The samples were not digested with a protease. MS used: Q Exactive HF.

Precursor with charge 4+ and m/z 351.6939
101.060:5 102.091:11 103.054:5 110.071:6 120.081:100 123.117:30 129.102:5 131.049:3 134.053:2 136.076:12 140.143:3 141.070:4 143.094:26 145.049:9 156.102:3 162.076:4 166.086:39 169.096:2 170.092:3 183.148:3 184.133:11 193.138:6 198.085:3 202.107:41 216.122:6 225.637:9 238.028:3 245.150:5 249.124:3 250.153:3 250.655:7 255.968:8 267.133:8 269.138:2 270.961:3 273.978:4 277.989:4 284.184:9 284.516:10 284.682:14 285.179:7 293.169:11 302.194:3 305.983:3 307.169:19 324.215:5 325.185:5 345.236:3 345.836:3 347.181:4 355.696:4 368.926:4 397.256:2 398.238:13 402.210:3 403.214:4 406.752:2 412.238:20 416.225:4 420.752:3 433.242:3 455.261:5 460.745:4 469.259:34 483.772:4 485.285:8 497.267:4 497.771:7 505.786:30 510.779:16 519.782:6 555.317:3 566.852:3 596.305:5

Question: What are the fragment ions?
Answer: 110.07 (immonium H), 120.08 (immonium F), 136.08 (immonium Y), 166.09 (y1), 225.64 (b3^2), 249.12 (y2-H2O), 267.13 (y2), 307.17 (b4^2), 325.19 (internal PLN), 347.18 (b5-NH3^2), 355.70 (b5^2), 412.24 (b6^2), 433.24 (b3-NH3), 460.75 (b7-NH3^2), 469.26 (b7^2), 510.78 (b8-H2O^2), 519.78 (b8^2), 596.31 (b4-NH3)

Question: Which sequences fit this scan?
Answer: RRHYPLNTVTF - 0.99

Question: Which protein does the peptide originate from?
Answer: Tensin-1 (TNS1, Q9HBL0), residues 1762 to 1772.

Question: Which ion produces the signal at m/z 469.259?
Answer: It is b7^2 at m/z 469.259: the first 7 residues (RRHYPLN), charge 2+.